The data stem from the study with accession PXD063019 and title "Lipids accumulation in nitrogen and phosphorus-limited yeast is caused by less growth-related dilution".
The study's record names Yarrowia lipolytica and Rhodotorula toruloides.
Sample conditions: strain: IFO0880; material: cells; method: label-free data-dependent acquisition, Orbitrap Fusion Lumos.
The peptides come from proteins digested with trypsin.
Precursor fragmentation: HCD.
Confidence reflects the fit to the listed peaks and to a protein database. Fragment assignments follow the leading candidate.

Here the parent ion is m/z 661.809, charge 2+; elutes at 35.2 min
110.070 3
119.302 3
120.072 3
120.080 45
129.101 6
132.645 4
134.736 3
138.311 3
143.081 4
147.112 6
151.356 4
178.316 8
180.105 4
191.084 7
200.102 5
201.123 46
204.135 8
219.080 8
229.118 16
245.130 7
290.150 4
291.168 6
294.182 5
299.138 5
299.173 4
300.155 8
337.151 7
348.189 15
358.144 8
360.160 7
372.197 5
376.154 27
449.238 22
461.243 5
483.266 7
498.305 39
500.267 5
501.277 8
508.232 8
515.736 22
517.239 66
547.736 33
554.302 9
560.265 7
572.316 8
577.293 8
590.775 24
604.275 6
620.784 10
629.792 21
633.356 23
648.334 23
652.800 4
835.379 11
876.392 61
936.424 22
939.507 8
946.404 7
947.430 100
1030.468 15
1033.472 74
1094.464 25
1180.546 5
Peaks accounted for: y1 at 147.112 | y7 at 835.379 | y8 at 936.424 | y9 at 1033.472 | y9^2 at 517.239 | y10 at 1180.546 | y10^2 at 590.775 | b2 at 143.081 | b3 at 290.150 | y1-H2O at 129.101 | y9-H2O^2 at 508.232 | precursor-H2O^2 at 652.800 | imm F at 120.080
Likeliest peptide: AAFPTATEEEEK [probable, 90%]
Molecular formula: C57H87N13O23
Explained intensity: 29%
Cleavages seen: 5 of 11
Precursor neutral mass: 1321.603 Da
Residues whose order the peaks leave open: A6-E11